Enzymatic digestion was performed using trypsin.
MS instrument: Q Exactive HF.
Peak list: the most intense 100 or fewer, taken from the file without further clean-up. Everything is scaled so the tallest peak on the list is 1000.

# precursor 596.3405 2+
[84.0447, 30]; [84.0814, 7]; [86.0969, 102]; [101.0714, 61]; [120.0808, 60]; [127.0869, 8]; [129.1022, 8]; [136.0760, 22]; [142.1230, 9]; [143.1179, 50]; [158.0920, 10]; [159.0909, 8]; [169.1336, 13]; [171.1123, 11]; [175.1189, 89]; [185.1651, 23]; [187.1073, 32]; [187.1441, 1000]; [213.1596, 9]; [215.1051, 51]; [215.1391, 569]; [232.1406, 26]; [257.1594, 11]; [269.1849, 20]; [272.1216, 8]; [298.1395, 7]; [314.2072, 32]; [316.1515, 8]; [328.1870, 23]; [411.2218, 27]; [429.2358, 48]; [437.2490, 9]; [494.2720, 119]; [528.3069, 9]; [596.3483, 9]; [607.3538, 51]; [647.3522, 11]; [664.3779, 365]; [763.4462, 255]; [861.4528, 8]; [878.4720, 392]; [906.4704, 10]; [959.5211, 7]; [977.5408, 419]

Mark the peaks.
| m/z | ion |
|---|---|
| 175.1189 | y1 +R |
| 437.2490 | y3 +YV |
| 494.2720 | y4 +G |
| 607.3538 | y5 +L |
| 664.3779 | y6 +G |
| 763.4462 | y7 +V |
| 878.4720 | y8 +D |
| 977.5408 | y9 +V |
| 215.1391 | b2 +TL |
| 314.2072 | b3 +V |
| 429.2358 | b4 +D |
| 528.3069 | b5 +V |
| 158.0920 | y1-NH3 |
| 257.1594 | y2-NH3 |
| 647.3522 | y6-NH3 |
| 861.4528 | y8-NH3 |
| 411.2218 | b4-H2O |
| 187.1441 | a2 |
| 143.1179 | int(GL-CO) |
| 171.1123 | int(GL) |
| 185.1651 | int(LV-CO) |
| 213.1596 | int(LV) |
| 272.1216 | int(DVG) |
| 328.1870 | int(LVD) |
| 86.0969 | imm L/I |
| 136.0760 | imm Y |

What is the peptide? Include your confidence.
TLVDVGLGYVR, 0.99

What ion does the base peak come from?
The annotation at m/z 187.1441 is a2, which stands for the first 2 residues (TL), charge 1+, minus CO.